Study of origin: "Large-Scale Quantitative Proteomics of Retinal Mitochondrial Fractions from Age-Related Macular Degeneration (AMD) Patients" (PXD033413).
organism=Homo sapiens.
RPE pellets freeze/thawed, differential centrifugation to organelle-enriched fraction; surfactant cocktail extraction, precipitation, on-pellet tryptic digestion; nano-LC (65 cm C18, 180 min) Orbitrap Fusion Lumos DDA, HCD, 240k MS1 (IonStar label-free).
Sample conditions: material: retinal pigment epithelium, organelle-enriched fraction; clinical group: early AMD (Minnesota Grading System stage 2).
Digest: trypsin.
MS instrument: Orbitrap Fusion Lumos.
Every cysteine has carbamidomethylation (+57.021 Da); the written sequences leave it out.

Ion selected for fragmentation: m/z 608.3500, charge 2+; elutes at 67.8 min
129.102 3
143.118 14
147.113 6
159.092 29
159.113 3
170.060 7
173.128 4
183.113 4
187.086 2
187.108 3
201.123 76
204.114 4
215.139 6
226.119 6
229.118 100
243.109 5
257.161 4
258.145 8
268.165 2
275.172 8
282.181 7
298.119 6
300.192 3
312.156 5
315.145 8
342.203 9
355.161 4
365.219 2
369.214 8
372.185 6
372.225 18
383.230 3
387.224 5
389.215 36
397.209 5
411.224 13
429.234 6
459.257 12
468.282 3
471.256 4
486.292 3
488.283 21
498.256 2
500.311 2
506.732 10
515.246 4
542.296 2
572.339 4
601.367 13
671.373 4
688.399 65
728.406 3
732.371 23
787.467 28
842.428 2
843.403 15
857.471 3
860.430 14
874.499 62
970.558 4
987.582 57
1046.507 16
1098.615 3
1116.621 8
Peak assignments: y1 (147.113), y2 (275.172), y3 (389.215), y4 (488.283), y5 (601.367), y6 (688.399), y7 (787.467), y8 (874.499), y9 (987.582), y10 (1116.621), b2 (229.118), b3 (342.203), b4 (429.234), y1-H2O (129.102), y2-H2O (257.161), y2-NH3 (258.145), y3-NH3 (372.185), y4-NH3 (471.256), y6-NH3 (671.373), y8-NH3 (857.471), y9-NH3 (970.558), y10-H2O (1098.615), b4-H2O (411.224), a2 (201.123), internal SV-CO (159.113), internal SV (187.108), internal NQ (243.109), internal LSV-H2O (282.181), internal LSV (300.192), internal LSVS (387.224)
Hits:
1. VELSVSLVNQK	99%
Elemental formula: C53H94N14O18
Calculated monoisotopic mass: 1214.6871 Da
Precursor error: -1.3 ppm
Matched intensity: 70%
Backbone bonds with an ion: 10 of 10
Observed mass: 1214.685 Da
Residues the ladder does not order: none